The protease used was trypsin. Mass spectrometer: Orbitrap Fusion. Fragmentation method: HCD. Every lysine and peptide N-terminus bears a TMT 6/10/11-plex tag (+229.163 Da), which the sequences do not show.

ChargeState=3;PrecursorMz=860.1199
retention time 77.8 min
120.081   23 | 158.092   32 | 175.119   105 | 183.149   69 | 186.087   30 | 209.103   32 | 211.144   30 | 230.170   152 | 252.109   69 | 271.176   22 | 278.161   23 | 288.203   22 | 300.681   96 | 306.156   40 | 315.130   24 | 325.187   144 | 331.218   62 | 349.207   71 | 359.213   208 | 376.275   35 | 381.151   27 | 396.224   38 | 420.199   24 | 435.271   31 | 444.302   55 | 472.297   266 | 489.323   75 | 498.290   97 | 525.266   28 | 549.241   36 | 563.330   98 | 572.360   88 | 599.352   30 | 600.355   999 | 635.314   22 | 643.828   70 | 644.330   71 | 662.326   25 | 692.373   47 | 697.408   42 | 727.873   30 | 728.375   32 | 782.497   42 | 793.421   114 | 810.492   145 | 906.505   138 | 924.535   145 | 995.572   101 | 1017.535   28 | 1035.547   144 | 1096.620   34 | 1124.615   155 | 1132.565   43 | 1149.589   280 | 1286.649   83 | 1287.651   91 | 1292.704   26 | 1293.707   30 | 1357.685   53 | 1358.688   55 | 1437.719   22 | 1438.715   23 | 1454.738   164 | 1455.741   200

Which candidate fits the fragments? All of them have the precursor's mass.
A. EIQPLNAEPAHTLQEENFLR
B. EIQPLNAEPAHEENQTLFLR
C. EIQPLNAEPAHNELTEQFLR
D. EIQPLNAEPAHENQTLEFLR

Answer: C, EIQPLNAEPAHNELTEQFLR.

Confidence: very high, 99%
Assigned peaks:
- 600.355: b(3)
- 1149.589: y(9)
- 472.297: b(2)
- 359.213: b(1)
- 1455.741: y(12) 13C
- 1454.738: y(12)
- 1124.615: b(8)
- 230.170: cleaved tag
- 924.535: b(6)
- 810.492: b(5)
- 1035.547: y(8)
- 325.187: int PLN
- 906.505: y(7)
- 793.421: y(6)
- 175.119: y(1)
- 995.572: b(7)
- 563.330: y(4)
- 1287.651: y(10) 13C
- 572.360: a(3)
- 1286.649: y(10)
- 644.330: y(10)^2 13C
- 643.828: y(10)^2
- 252.109: int HN
- 183.149: int PL-CO
- 331.218: a(1)
- 444.302: a(2)
- 1358.688: y(11) 13C
- 1357.685: y(11)
- 692.373: y(5)
- 1132.565: y(9)-NH3
- 697.408: b(4)
- 782.497: a(5)
- 306.156: int PAH
- 396.224: int PLNA
- 549.241: int PAHNE
- 1096.620: a(8)
- 728.375: y(12)^2 13C
- 158.092: y(1)-NH3
- 209.103: int AH
- 435.271: y(3)
- 727.873: y(12)^2
- 186.087: int NA
- 1293.707: b(10) 13C
- 211.144: int PL
- 1017.535: y(8)-H2O
- 525.266: int PLNAE
- 381.151: int HNE
- 1292.704: b(10)
- 662.326: int PAHNEL
- 315.130: int NAE
- 420.199: int PAHN
- 1438.715: y(12)-NH3 13C
- 120.081: immonium F
- 635.314: y(10)-NH3^2
- 288.203: y(2)
- 1437.719: y(12)-NH3
- 271.176: y(2)-NH3